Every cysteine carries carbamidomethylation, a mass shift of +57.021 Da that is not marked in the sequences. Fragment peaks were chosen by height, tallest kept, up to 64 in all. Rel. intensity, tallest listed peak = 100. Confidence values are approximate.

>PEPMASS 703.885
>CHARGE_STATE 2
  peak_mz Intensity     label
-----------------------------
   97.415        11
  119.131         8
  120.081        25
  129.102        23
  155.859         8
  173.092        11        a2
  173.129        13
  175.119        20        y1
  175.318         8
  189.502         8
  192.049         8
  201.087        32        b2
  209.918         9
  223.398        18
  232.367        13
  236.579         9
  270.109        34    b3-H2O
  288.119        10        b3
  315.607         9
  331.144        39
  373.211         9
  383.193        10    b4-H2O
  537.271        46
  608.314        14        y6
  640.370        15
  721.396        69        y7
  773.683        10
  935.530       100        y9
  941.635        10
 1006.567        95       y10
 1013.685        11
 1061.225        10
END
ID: EASIATIIAAYAGR
Certainty: 0.99
Chemical formula: C62H103N17O20
Source protein: Uncharacterized protein (NVIE_004530, A0A060HN47)
Precursor neutral mass: 1405.755 Da

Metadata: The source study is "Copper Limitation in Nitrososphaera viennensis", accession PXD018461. The specimen is from Nitrososphaera viennensis EN76. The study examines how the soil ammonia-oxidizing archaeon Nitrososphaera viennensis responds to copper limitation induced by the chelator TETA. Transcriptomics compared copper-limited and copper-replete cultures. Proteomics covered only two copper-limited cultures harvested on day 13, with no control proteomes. Recorded for this sample: strain: EN76; material: cells; treatment: copper limitation (TETA chelator); time: 13 days; extract: TRIzol protein extract. Digested with trypsin. Tandem mass spectra were obtained on Q Exactive Plus. Fragments with a clear isotope pattern were recalculated as singly charged ions.